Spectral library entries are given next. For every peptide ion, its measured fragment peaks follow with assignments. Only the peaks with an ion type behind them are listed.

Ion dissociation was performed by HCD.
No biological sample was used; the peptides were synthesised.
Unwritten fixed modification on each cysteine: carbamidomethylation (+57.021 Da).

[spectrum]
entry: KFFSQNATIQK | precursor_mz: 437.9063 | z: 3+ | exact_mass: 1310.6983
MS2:
> 120.081(23) = immonium F
> 129.102(56) = y1-H2O
> 130.086(15) = y1-NH3
> 147.113(31) = y1
> 187.144(10) = int. TI-CO
> 194.631(4) = y3++
> 198.087(4) = int. SQ-H2O
> 215.139(8) = int. TI
> 216.098(7) = int. SQ
> 242.150(17) = int. IQ
> 245.155(4) = y4++
> 246.632(3) = b4-H2O++
> 257.161(24) = y2-H2O
> 258.143(44) = y2-NH3
> 267.149(8) = int. FF-CO
> 275.171(37) = y2
> 295.144(5) = int. FF
> 310.663(8) = b5-H2O++
> 343.198(7) = int. TIQ
> 368.178(5) = b6-NH3++
> 376.691(8) = b6++
> 388.255(56) = y3
> 405.229(13) = b3-H2O
> 412.207(8) = b7++
> 423.241(37) = b3
> 431.902(4) = precursor-H2O+++
> 432.233(4) = precursor-NH3+++
> 454.223(4) = b8-NH3++
> 471.295(4) = y4-H2O
> 472.279(4) = y4-NH3
> 489.303(100) = y4
> 492.261(26) = b4-H2O
> 510.273(28) = b4
> 542.328(10) = y5-H2O
> 560.340(45) = y5
> 620.318(7) = b5-H2O
> 621.307(13) = b5-NH3
> 638.328(34) = b5
> 656.371(9) = y6-H2O
> 657.358(19) = y6-NH3
> 674.383(43) = y6
> 735.346(19) = b6-NH3
> 752.372(31) = b6
> 823.410(4) = b7
> 907.437(8) = b8-NH3
Certainty: 99%

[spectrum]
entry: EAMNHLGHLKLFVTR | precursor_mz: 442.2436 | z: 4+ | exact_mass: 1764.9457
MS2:
> 173.092(1) = a2
> 276.166(2) = y2
> 375.236(2) = y3
> 392.225(1) = y13++++
> 392.475(2) = y13++++ 13C
> 437.741(100) = precursor-H2O++++
> 437.992(84) = precursor-NH3++++
> 478.949(6) = y12+++
> 522.307(1) = y4
> 522.630(6) = y13+++
> 535.827(1) = y9++
> 546.307(2) = y14+++
Certainty: 99%

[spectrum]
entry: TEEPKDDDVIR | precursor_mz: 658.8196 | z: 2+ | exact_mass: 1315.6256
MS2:
> 102.055(1) = immonium E
> 175.119(12) = y1
> 203.103(21) = a2
> 213.087(2) = b2-H2O
> 226.154(9) = int. PK
> 231.097(52) = b2
> 259.092(2) = int. EE
> 288.202(2) = y2
> 332.146(1) = a3
> 341.181(2) = int. PKD
> 342.129(3) = b3-H2O
> 360.140(27) = b3
> 387.272(17) = y3
> 430.729(5) = y7++
> 456.210(2) = int. PKDD
> 470.244(1) = y8-H2O++
> 479.254(100) = y8++
> 502.298(8) = y4
> 534.769(95) = y9-H2O++
> 543.775(19) = y9++
> 571.234(4) = int. PKDDD
> 599.295(7) = y10-H2O++
> 608.296(11) = y10++
> 617.323(10) = y5
> 649.816(25) = precursor-H2O++
> 650.312(27) = precursor-NH3++
> 670.305(2) = int. PKDDDV
> 700.313(4) = b6
> 732.353(21) = y6
> 815.337(5) = b7
> 860.447(10) = y7
> 930.370(10) = b8
> 940.477(1) = y8-NH3
> 957.500(91) = y8
> 1029.433(3) = b9
> 1068.528(2) = y9-H2O
> 1086.542(14) = y9
> 1142.513(3) = b10
Certainty: 99%

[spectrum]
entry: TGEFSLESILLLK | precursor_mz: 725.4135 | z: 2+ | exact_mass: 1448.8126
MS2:
> 120.081(6) = immonium F
> 129.102(4) = y1-H2O
> 130.086(5) = y1-NH3
> 147.113(37) = y1
> 159.076(21) = b2
> 187.071(8) = int. GE
> 199.180(4) = int. IL-CO
> 227.175(6) = int. IL
> 260.123(5) = a3
> 260.197(40) = y2
> 270.107(4) = b3-H2O
> 277.120(10) = int. EF
> 288.119(78) = b3
> 334.139(9) = int. GEF
> 373.281(37) = y3
> 407.193(13) = a4
> 417.173(4) = b4-H2O
> 435.188(35) = b4
> 486.365(32) = y4
> 494.228(4) = a5
> 504.209(12) = b5-H2O
> 522.221(31) = b5
> 581.861(7) = y10++
> 599.453(10) = y5
> 607.310(7) = a6
> 617.292(18) = b6-H2O
> 635.305(25) = b6
> 646.379(12) = y11++
> 674.884(3) = y12++
> 686.482(49) = y6
> 716.412(67) = precursor-H2O++
> 746.339(7) = b7-H2O
> 764.345(17) = b7
> 815.524(100) = y7
> 833.372(3) = b8-H2O
> 851.384(4) = b8
> 928.608(75) = y8
> 946.457(10) = b9-H2O
> 964.462(8) = b9
> 997.628(3) = y9-H2O
> 1015.640(78) = y9
> 1059.533(6) = b10-H2O
> 1162.709(48) = y10
> 1172.614(5) = b11-H2O
> 1190.623(8) = b11
> 1291.749(5) = y11
> 1303.709(7) = b12
Certainty: 99%